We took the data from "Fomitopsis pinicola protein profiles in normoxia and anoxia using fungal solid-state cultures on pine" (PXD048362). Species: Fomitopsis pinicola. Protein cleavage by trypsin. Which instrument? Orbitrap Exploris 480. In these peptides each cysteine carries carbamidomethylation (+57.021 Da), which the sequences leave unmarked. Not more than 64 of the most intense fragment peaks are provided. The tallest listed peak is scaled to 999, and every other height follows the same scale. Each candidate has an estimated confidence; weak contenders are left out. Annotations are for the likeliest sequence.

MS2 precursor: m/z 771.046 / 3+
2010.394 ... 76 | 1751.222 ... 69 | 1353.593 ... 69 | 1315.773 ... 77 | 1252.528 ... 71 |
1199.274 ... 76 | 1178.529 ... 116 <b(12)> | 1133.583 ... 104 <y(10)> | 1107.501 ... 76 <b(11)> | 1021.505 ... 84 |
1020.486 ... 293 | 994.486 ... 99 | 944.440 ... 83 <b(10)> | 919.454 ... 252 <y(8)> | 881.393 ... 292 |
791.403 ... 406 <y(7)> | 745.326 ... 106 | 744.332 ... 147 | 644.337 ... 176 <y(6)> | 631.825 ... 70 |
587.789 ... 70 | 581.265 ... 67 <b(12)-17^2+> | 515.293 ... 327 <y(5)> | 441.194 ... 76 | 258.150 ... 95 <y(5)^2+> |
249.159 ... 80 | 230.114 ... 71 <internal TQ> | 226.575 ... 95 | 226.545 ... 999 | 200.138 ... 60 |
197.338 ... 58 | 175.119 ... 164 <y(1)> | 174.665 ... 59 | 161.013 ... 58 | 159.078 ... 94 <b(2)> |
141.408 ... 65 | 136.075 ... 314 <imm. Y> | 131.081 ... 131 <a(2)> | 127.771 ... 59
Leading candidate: SAGGEDGKEIYALTQFEPTAAR, probability 90%
PTMs: none | Monoisotopic mass: 2310.1128 Da | Intensity explained: 44% | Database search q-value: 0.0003 | Protein: Aminopeptidase (FOMPIDRAFT_1169421, S8DMV1) | Residues whose order the peaks leave open: S1-A2, G3-I10, L13-T14, P18-A21